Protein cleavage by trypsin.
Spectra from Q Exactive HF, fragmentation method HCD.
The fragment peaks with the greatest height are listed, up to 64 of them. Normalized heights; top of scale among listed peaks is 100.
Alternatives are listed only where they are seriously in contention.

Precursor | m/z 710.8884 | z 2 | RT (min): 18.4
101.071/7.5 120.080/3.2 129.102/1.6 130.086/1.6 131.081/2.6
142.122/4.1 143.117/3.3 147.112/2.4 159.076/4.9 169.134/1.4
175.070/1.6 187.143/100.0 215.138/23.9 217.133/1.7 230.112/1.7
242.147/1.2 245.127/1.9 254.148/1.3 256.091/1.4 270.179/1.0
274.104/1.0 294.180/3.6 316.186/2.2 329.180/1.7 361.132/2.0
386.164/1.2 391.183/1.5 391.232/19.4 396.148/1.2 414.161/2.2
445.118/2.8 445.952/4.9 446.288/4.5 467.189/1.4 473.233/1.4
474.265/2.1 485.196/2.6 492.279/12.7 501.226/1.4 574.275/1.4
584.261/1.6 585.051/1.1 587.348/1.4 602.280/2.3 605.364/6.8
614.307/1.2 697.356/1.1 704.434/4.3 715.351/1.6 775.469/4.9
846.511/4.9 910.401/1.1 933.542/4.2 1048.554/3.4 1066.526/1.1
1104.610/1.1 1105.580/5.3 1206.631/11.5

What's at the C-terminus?
The residue is lysine (K).

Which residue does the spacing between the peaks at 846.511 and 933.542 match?
Gap of 87.031 observed, consistent with residue mass 87.032 for serine (S).

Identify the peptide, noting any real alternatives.
TITGN(deam)SAAVITPFK (secure)

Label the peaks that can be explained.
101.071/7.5[?] 120.080/3.2[imm(F)] 129.102/1.6[y1-H2O] 130.086/1.6[y1-NH3] 131.081/2.6[internal TG-CO]
142.122/4.1[?] 143.117/3.3[?] 147.112/2.4[y1] 159.076/4.9[internal TG] 169.134/1.4[?]
175.070/1.6[?] 187.143/100.0[a2] 215.138/23.9[b2] 217.133/1.7[internal PF-CO] 230.112/1.7[internal SAA]
242.147/1.2[internal AAV] 245.127/1.9[internal PF] 254.148/1.3[?] 256.091/1.4[internal TGN(deam)-H2O] 270.179/1.0[?]
274.104/1.0[internal TGN(deam)] 294.180/3.6[y2] 316.186/2.2[b3] 329.180/1.7[internal SAAV] 361.132/2.0[internal TGN(deam)S]
386.164/1.2[?] 391.183/1.5[?] 391.232/19.4[y3] 396.148/1.2[?] 414.161/2.2[?]
445.118/2.8[?] 445.952/4.9[?] 446.288/4.5[?] 467.189/1.4[?] 473.233/1.4[?]
474.265/2.1[y4-H2O] 485.196/2.6[?] 492.279/12.7[y4] 501.226/1.4[?] 574.275/1.4[?]
584.261/1.6[?] 585.051/1.1[?] 587.348/1.4[y5-H2O] 602.280/2.3[?] 605.364/6.8[y5]
614.307/1.2[?] 697.356/1.1[?] 704.434/4.3[y6] 715.351/1.6[?] 775.469/4.9[y7]
846.511/4.9[y8] 910.401/1.1[?] 933.542/4.2[y9] 1048.554/3.4[y10] 1066.526/1.1[?]
1104.610/1.1[?] 1105.580/5.3[y11] 1206.631/11.5[y12]